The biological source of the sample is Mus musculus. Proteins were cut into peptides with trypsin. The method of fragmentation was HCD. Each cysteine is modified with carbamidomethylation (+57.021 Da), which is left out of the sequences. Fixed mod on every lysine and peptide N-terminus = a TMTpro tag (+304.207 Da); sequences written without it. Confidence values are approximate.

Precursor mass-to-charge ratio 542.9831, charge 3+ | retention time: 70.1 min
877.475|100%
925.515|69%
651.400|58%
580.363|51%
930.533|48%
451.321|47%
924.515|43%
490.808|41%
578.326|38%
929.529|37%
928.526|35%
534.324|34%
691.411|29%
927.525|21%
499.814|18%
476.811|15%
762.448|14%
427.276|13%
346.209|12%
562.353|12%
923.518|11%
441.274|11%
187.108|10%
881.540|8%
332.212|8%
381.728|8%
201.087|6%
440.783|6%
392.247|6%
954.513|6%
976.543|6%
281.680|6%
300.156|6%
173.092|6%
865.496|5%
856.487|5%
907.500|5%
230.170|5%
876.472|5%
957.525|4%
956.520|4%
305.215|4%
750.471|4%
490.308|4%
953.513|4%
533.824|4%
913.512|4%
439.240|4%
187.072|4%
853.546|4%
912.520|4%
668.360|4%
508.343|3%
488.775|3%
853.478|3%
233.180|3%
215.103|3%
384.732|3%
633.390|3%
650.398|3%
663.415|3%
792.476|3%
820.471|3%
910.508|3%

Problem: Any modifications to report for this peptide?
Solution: No modification to report.

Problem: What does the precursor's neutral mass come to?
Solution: 1625.927 Da, found by subtracting 1.00728 from the m/z and multiplying the difference by 3.

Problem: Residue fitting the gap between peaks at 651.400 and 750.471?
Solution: Observed difference: 99.071. Matching residue: valine (V). Residue mass: 99.068.

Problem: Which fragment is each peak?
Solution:
ion	m/z
internal AE-CO	173.09
internal AD	187.07
internal DV-CO	187.11
internal AE	201.09
internal DV	215.10
y2-H2O 2+	281.68
internal LAD	300.16
whole tag	305.22
b1	392.25
y1	451.32
y2-H2O	562.35
b2	578.33
y2	580.36
y3-H2O	633.39
y3	651.40
a3	663.42
b3	691.41
y4	750.47
b4	762.45
y5	865.50
b5	877.48
b6	976.54

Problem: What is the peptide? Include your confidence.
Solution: SWLADVAEK
Assignment confidence: confident
Not ruled out: none close

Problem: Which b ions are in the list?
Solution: b1, b2, b3, b4, b5 and b6.